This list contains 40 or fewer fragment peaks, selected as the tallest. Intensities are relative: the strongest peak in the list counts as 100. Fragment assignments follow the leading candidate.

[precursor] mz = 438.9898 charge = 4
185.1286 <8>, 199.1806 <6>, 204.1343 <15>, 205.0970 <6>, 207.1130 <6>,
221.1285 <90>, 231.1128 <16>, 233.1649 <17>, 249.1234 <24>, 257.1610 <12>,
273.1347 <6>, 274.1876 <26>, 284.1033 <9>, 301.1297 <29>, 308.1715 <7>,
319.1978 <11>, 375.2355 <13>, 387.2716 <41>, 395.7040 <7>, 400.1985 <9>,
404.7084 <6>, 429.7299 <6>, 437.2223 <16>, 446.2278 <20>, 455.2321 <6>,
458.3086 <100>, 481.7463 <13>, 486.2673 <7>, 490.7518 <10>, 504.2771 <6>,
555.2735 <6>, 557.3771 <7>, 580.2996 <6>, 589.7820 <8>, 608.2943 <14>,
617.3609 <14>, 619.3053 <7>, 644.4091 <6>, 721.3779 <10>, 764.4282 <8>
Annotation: y2 +VR (274.1876), y3 +L (387.2716), y4 +A (458.3086), y5 +V (557.3771), y6 +S (644.4091), b2 +YH (301.1297), b3 +V (400.1985), b5 +AH (608.2943), b6 +I (721.3779), b7^2 +S (404.7084), b8^2 +T (455.2321), b9^2 +A (490.7518), b10^2 +E (555.2735), y2-NH3 (257.1610), b7-H2O^2 (395.7040), b8-H2O^2 (446.2278), b9-H2O^2 (481.7463), b11-H2O^2 (589.7820), a2 (273.1347), a5 (580.2996), int. AL (185.1286), int. HVA (308.1715)
Match: YHVAHISTAESVALVR
Estimated confidence: 0.99
Elemental formula: C78H125N23O23; Precursor mass error: -1.0 ppm; Source protein: Dihydroorotase (pyrC, Q8KDK5); Species: Chlorobaculum tepidum; Order not shown by the fragments: Y1-H2, A4-H5, V15-R16

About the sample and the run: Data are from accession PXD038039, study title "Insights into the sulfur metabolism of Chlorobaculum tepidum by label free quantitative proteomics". The biological source of the sample is Chlorobaculum tepidum TLS. Cleaved with trypsin. Fragmentation technique: HCD.